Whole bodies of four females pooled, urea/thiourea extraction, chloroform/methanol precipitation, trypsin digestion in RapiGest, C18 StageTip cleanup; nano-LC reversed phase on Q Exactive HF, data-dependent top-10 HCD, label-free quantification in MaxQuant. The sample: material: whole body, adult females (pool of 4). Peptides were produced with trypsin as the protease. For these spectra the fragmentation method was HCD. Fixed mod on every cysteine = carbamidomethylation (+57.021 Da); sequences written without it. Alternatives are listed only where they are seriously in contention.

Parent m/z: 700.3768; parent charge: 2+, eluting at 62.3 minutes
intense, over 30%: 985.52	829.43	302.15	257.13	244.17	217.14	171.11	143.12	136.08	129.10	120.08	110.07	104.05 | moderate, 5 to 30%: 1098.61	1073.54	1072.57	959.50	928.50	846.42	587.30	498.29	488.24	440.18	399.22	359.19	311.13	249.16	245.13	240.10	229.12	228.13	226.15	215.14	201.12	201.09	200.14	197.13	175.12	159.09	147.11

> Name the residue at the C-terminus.
K, that is, lysine.

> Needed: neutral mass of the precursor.
In daltons, 1398.739, from (m/z − 1.00728) × 2.

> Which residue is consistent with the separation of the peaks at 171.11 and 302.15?
It works out to 131.04, which fits methionine (M) (residue mass 131.04).

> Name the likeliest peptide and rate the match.
GLMIGVELVEDPK [confident, 99%]

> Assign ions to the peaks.
ion	m/z
y1	147.11
y2	244.17
y3	359.19
y4	488.24
y5	587.30
y7	829.43
y8	928.50
y9	985.52
y10	1098.61
b2	171.11
b3	302.15
y1-H2O	129.10
y2-H2O	226.15
a2	143.12
VE-CO internal	201.12
LM-CO internal	217.14
VE internal	229.12
LM internal	245.13
IGVE internal	399.22
imm(M)	104.05

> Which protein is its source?
Alanine--glyoxylate aminotransferase 2, mitochondrial (PSYICH_LOCUS6162, A0A9P0CSQ7), residues 403 to 415.

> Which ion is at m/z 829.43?
The peak at m/z 829.43 comes from y7, that is, the last 7 residues (ELVEDPK), charge 1+.

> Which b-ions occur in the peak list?
b2 and b3.